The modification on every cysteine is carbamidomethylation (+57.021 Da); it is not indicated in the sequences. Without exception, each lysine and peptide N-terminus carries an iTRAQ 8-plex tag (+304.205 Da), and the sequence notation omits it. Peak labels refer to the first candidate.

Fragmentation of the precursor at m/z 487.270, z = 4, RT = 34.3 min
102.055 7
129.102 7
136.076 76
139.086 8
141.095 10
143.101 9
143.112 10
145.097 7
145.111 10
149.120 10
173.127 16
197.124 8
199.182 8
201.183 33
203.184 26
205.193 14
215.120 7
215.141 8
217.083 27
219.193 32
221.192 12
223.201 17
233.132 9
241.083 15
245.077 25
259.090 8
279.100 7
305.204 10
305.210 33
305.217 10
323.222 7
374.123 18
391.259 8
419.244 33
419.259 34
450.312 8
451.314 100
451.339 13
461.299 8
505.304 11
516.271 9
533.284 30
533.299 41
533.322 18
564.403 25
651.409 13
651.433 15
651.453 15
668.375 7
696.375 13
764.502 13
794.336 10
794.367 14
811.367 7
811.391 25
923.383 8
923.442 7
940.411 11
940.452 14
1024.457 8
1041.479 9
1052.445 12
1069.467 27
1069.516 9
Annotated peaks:
m/z 102.055: imm E
m/z 136.076: imm Y
m/z 305.210: tag ion
m/z 374.123: internal DEE
m/z 391.259: a1
m/z 419.259: b1
m/z 451.314: y1
m/z 505.304: a2
m/z 516.271: b2-NH3
m/z 533.299: b2
m/z 564.403: y2
m/z 651.433: y3
m/z 668.375: a3
m/z 696.375: b3
m/z 794.367: b4-NH3
m/z 811.391: b4
m/z 1041.479: a6
m/z 1052.445: b6-NH3
m/z 1069.467: b6
Top candidate: NNYDEEIISLK
Probability correct: 99%
Chemical formula: C72[13C]14H140N20[15N]2O28
Bonds covered: 8 of 10
Measured neutral mass: 1945.051 Da

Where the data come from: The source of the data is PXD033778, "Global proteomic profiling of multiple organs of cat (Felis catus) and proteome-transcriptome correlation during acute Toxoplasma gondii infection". This one is from Felis catus. Recorded for this sample: time: 7 days post-infection. Cleaved with trypsin. Acquired on TripleTOF 5600.